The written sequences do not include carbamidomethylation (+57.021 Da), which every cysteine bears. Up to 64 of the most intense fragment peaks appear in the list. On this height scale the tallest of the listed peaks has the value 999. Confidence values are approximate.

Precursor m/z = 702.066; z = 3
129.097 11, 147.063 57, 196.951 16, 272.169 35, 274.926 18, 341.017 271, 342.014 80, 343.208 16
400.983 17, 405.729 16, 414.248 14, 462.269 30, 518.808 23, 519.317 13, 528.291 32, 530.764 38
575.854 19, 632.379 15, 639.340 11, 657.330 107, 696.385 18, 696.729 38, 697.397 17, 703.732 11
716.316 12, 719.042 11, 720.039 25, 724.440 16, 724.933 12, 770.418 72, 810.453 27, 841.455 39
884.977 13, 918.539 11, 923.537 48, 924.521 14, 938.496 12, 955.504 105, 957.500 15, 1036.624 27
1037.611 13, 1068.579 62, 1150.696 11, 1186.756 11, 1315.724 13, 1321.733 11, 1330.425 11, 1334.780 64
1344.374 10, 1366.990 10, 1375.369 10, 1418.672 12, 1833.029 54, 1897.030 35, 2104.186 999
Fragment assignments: 272.169 = y2 | 343.208 = y3 | 414.248 = y4 | 528.291 = y5 | 657.330 = y6 | 770.418 = y7 | 841.455 = y8 | 955.504 = y9 | 1068.579 = y10 | 810.453 = b7 | 405.729 = b7 2+ | 923.537 = b8 | 462.269 = b8 2+ | 1036.624 = b9 | 518.808 = b9 2+ | 632.379 = b11 2+ | 1334.780 = b12 | 724.440 = b13 2+ | 1833.029 = b17 | 696.385 = precursor-NH3 3+ | 2104.186 = precursor
Likeliest peptide: TKQNPLQLLINAIENAAPR
Match confidence: 0.99
PTMs: none | Chemical formula: C92H158N28O28 | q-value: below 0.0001 | Species: Cuniculiplasma divulgatum

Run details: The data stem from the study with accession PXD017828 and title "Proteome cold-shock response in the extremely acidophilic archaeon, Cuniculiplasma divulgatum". The analysed material came from Cuniculiplasma divulgatum. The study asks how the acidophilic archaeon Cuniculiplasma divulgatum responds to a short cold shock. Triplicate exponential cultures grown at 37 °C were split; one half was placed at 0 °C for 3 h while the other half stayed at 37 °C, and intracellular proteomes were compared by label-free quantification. Recorded for this sample: strain: S5 (JCM 30642T); material: cells; medium: modified DSMZ medium 88. Enzyme used for proteolysis: trypsin.